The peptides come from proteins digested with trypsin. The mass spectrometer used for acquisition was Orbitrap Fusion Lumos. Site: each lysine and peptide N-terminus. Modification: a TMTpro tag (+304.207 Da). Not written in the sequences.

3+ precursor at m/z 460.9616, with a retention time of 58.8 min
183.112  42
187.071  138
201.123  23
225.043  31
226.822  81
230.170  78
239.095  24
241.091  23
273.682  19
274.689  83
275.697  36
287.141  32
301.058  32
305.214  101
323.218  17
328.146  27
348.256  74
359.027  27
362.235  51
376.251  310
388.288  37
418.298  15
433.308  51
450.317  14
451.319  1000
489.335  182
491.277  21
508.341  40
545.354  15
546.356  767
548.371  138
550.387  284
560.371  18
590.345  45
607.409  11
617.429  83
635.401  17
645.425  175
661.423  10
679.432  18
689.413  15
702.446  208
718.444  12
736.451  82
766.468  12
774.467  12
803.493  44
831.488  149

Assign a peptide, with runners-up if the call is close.
ALGVGEVK
Probability: 0.99

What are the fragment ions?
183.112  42 ?
187.071  138 int GE
201.123  23 ?
225.043  31 ?
226.822  81 ?
230.170  78 ?
239.095  24 ?
241.091  23 ?
273.682  19 ?
274.689  83 ?
275.697  36 y2^2+
287.141  32 ?
301.058  32 ?
305.214  101 whole tag
323.218  17 ?
328.146  27 ?
348.256  74 a1
359.027  27 ?
362.235  51 ?
376.251  310 b1
388.288  37 ?
418.298  15 ?
433.308  51 y1-H2O
450.317  14 ?
451.319  1000 y1
489.335  182 b2
491.277  21 ?
508.341  40 ?
545.354  15 ?
546.356  767 b3
548.371  138 ?
550.387  284 y2
560.371  18 ?
590.345  45 ?
607.409  11 ?
617.429  83 a4
635.401  17 ?
645.425  175 b4
661.423  10 y3-H2O
679.432  18 y3
689.413  15 ?
702.446  208 b5
718.444  12 y4-H2O
736.451  82 y4
766.468  12 ?
774.467  12 ?
803.493  44 a6
831.488  149 b6

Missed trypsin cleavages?
No missed cleavages.

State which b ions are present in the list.
b1, b2, b3, b4, b5 and b6.